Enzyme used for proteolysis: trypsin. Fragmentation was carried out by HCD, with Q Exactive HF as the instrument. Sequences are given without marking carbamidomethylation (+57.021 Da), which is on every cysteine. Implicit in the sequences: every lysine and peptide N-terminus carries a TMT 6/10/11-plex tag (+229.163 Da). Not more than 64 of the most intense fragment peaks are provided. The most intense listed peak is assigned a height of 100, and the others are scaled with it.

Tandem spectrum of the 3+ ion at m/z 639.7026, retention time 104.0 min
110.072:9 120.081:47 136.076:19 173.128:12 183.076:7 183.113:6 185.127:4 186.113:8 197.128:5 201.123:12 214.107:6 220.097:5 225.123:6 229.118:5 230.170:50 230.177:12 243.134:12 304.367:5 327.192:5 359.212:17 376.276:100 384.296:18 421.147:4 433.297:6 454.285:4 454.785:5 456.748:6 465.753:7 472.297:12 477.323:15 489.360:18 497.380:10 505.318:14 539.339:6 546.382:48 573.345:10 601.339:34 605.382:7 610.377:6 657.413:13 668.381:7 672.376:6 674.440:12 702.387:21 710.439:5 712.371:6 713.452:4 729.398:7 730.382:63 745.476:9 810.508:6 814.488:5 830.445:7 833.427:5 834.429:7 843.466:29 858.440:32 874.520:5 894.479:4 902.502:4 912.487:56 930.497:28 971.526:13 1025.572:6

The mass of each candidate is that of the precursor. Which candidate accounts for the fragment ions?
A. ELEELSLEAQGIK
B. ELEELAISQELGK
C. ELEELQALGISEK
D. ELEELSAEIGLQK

The answer is A. Matches (b and y ions) = 12 for A, 8 for B, 8 for C and 8 for D.

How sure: 0.99
Annotated peaks: {"y1": 376.28, "y2": 489.36, "y3": 546.38, "y4": 674.44, "y5": 745.48, "y6": 874.52, "b1": 359.21, "b2": 472.30, "b3": 601.34, "b4": 730.38, "b5": 843.47, "b6": 930.50, "y4-NH3": 657.41, "b2-H2O": 454.29, "b4-H2O": 712.37, "b6-H2O": 912.49, "b7-H2O": 1025.57, "a3": 573.35, "a4": 702.39, "a6": 902.50, "internal-LS-CO": 173.13, "internal-LS-H2O": 183.11, "internal-LS": 201.12, "internal-LE-H2O": 225.12, "internal-LE": 243.13, "cleaved tag": 230.17}